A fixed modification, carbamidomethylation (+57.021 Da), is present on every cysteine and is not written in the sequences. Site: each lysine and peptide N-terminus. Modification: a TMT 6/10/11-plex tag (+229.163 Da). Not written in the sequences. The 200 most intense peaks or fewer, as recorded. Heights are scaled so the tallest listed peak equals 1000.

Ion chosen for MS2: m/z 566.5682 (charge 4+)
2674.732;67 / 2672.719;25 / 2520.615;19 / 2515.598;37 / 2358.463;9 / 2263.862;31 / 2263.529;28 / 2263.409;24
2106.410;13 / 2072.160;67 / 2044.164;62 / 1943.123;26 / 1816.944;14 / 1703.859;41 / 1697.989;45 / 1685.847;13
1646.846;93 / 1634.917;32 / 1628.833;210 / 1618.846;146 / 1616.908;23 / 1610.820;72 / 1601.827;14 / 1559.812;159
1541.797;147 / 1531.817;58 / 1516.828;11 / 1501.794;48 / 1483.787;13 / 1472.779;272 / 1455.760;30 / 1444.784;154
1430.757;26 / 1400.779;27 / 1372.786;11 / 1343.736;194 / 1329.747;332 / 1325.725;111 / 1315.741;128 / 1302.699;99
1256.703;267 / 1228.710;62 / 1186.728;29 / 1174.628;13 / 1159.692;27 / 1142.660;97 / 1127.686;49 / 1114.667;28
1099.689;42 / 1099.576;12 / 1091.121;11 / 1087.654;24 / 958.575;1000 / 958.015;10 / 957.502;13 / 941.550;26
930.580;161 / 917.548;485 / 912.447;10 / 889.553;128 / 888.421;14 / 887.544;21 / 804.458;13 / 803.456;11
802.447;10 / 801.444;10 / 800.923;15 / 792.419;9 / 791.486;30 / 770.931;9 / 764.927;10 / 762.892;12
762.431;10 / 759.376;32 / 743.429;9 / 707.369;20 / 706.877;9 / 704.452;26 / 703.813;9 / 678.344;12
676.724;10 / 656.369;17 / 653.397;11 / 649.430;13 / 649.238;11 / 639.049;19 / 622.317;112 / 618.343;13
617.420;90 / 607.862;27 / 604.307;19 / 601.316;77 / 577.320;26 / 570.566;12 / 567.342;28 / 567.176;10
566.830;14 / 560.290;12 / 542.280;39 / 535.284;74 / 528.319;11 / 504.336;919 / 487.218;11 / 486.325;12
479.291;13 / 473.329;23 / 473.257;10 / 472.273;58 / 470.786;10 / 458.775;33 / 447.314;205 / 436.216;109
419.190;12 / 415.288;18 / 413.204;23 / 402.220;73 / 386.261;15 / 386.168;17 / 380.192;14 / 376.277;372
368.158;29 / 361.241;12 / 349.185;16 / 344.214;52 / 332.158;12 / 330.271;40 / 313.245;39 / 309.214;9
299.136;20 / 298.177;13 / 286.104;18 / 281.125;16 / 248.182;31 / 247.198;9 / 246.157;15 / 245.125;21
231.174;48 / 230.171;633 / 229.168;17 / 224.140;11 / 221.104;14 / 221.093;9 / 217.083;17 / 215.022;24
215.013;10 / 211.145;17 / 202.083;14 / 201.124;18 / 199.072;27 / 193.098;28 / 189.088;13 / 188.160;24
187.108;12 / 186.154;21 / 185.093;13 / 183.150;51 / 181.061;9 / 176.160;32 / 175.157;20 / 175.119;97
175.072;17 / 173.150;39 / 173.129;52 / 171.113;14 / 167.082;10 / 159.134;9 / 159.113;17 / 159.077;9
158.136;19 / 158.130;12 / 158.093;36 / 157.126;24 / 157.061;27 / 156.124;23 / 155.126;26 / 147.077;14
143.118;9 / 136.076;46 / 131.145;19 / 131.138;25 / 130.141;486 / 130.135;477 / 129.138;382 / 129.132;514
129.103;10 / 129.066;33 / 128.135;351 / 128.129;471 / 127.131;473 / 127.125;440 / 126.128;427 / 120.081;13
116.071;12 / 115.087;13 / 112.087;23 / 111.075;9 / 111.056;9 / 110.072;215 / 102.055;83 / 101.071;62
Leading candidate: NQEKPSNSESSLGAK, probability 0.99
Molecular formula: C87[13C]12H166N23[15N]3O33 | Share of listed intensity explained: 71% | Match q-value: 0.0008 | Protein: Nuclear speckle splicing regulatory protein 1 (NSRP1, Q9H0G5) | Organism: Homo sapiens
Assigned peaks:
mz,ion
958.575,b4
504.336,y3
230.171,intact tag
129.132,tag reporter
130.141,tag reporter
130.135,tag reporter
127.131,tag reporter
128.129,tag reporter
127.125,tag reporter
126.128,tag reporter
129.138,tag reporter
376.277,y1
128.135,tag reporter
1472.779,b9
1256.703,b7
1628.833,b11-H2O
447.314,y2
1343.736,b8
930.580,a4
1559.812,b10
1444.784,a9
1541.797,b10-H2O
1618.846,a11
1315.741,a8
1325.725,b8-H2O
1142.660,b6
1646.846,b11
617.420,y4
102.055,immonium E
601.316,b3
1228.710,a7
101.071,immonium Q
1531.817,a10
472.273,b2
173.129,internal SL-CO
344.214,b1
231.174,intact tag 13C
129.066,internal GA
791.486,y6
1455.760,b9-NH3
1114.667,a6
157.061,internal SS-H2O
199.072,internal SE-H2O
704.452,y5
941.550,b4-NH3
131.138,tag reporter
299.136,internal PSN
131.145,tag reporter
201.124,internal SL
217.083,internal SE
386.168,internal PSNS
175.072,internal SS
281.125,internal PSN-H2O
171.113,internal LG
1816.944,b13
202.083,internal SN
147.077,internal SS-CO
185.093,internal PS
189.088,internal SE-CO
486.325,y3-H2O
528.319,b5^2
167.082,internal PS-H2O
470.786,b4-H2O^2
309.214,y4^2
143.118,internal LG-CO

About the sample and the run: The origin of the sample is Homo sapiens. Experimental condition: strain: iPSC line with NKX2-1 GFP and SFTPC tdTomato reporters; material: iPSC-derived alveolar epithelial type 2 cells; genotype: doxycycline-inducible KRAS G12D in AAVS1; extract: whole proteome; tmt mix: doxycycline vs vehicle. Digested with trypsin. Analysis was carried out on Q Exactive HF-X. Multiply charged fragments may be listed at their singly charged m/z, since the data were charge-deconvoluted.